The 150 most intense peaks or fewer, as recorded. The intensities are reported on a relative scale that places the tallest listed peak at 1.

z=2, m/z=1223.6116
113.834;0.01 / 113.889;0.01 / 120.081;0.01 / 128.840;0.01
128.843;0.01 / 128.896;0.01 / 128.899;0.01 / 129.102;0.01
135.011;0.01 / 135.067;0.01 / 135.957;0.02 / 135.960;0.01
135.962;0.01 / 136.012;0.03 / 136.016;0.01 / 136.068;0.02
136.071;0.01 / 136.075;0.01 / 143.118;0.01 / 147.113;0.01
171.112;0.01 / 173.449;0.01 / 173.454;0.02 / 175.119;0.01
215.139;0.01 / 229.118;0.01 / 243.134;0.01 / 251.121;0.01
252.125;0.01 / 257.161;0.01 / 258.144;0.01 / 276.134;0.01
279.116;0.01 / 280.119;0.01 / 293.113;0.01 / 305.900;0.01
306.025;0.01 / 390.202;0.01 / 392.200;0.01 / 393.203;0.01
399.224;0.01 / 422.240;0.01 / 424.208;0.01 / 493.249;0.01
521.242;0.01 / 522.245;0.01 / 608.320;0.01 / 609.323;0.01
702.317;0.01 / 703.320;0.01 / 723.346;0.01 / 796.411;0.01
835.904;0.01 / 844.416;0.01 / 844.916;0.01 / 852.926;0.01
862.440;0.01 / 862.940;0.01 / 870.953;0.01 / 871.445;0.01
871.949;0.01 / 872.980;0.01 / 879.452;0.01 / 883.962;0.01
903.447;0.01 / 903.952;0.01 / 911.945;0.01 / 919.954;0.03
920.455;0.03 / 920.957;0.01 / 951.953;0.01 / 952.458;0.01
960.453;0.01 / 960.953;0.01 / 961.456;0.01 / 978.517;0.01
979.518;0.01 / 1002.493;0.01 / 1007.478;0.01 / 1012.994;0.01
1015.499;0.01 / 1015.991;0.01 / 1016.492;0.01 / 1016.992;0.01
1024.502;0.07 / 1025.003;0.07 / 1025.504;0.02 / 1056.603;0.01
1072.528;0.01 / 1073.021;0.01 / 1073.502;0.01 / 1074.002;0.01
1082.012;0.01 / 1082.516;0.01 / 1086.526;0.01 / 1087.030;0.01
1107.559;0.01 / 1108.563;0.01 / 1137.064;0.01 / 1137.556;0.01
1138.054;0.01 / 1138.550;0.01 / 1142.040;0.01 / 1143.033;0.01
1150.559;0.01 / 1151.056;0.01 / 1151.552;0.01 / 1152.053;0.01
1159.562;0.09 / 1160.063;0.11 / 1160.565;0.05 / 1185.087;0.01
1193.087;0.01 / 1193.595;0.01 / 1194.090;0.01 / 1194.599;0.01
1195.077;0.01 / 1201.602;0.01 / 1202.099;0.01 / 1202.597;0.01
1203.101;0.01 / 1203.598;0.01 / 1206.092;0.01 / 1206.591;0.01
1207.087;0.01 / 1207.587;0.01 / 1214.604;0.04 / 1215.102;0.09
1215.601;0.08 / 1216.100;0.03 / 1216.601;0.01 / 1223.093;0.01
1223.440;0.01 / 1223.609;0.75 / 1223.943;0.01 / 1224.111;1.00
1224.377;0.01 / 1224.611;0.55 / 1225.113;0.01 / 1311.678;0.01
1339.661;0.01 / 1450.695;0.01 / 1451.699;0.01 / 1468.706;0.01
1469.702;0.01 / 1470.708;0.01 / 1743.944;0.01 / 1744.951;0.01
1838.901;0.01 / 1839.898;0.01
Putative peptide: GLLDQNTNPTREEVRDWFQK
Confidence: 99%
Chemical formula: C106H164N32O35
Calculated mass: 2445.2037 Da
Backbone bonds with an ion: 13 of 19
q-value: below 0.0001
From protein: Aldehyde oxidoreductase (SMUL_2101, A0AA86AMD8)
Location: 113-132
Neutral mass: 2445.209 Da
Assigned peaks: prec++ isotope 1224.111; prec++ 1223.609; prec++ 2nd isotope 1224.611; prec-NH3++ 1215.102; prec-NH3++ isotope 1215.601; y16++ isotope 1025.003; y16++ 1024.502; prec-H2O++ 1214.604; b16++ 919.954; prec-NH3++ 2nd isotope 1216.100; b16++ isotope 920.455; y16++ 2nd isotope 1025.504; y4 608.320; y16-NH3++ 1015.991; y7 978.517; y16-NH3++ isotope 1016.492; b19++ isotope 1151.056; b13 1468.706; b16++ 2nd isotope 920.957; prec++ 3rd isotope 1225.113; b19++ 1150.559; b19++ 2nd isotope 1151.552; b13 isotope 1469.702; y7 isotope 979.518; b11-NH3 1193.595; y5 723.346; y16-H2O++ 1015.499; b16 1838.901; y17++ 1082.012; y8 1107.559; b11-NH3 isotope 1194.599; y16-NH3++ 2nd isotope 1016.992; y13++ 852.926; b17++ 1012.994; b15++ 862.440; y1-H2O 129.102; b13-H2O 1450.695; y15-NH3++ 951.953; b19++ 3rd isotope 1152.053; y17++ isotope 1082.516; prec-NH3++ 3rd isotope 1216.601; immonium F 120.081; y15-NH3++ isotope 952.458; b18++ isotope 1087.030; b16 isotope 1839.898; y4 isotope 609.323; b18++ 1086.526; y17-NH3++ 1073.502; y6 879.452; y3 422.240; b13 2nd isotope 1470.708; b12 1339.661; b13-H2O isotope 1451.699; y8 isotope 1108.563; y2-H2O 257.161; y13-NH3++ 844.416; b2 171.112; y2-NH3 258.144; y17-NH3++ isotope 1074.002; y1 147.113; b15++ isotope 862.940; y14++ 903.447; y13-NH3++ isotope 844.916; b19-NH3++ 1142.040; b4 399.224; a2 143.118; internal-LD 229.118; y14++ isotope 903.952; internal-FQ 276.134

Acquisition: Species listed for the study: Sulfurospirillum multivorans and Sulfurospirillum cavolei NBRC 109482. Conditions of this sample: material: cells; extract: crude extract, short SDS gel cleanup. Peptides were produced with trypsin as the protease. The peptide ions were fragmented by HCD; the mass spectrometer was Orbitrap Fusion.